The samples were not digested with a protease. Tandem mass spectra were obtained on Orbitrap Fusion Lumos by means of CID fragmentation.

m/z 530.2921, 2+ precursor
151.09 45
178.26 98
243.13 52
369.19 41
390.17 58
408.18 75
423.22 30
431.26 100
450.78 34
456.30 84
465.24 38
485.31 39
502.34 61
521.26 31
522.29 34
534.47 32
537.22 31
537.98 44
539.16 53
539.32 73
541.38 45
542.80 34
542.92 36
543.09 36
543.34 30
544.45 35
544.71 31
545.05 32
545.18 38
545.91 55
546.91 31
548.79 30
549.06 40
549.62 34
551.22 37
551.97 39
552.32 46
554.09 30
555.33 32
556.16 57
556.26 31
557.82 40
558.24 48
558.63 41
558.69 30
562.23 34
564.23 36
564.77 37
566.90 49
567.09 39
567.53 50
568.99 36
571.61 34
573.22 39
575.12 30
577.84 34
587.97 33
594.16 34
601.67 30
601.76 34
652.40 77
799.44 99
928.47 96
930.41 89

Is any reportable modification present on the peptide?
Yes, it bears oxidation on M7.

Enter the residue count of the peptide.
Number of residues: 9.

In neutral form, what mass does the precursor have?
1058.570 Da; that is (m/z − 1.00728) times 2.

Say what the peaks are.
y3 +M[+15.9949]EL (408.18), y4 +I (521.26), b5 (539.32), b6 +I (652.40), b7 +M[+15.9949] (799.44), b8 +E (928.47), y2-H2O (243.13), y3-H2O (390.17), b4-NH3 (423.22), b5-NH3 (522.29)

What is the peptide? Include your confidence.
QPTLVIM[+15.9949]EL [firm, 98%]

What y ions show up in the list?
y3 and y4.

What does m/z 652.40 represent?
The ion b6 gives the peak at m/z 652.40; it corresponds to the first 6 residues (QPTLVI), charge 1+.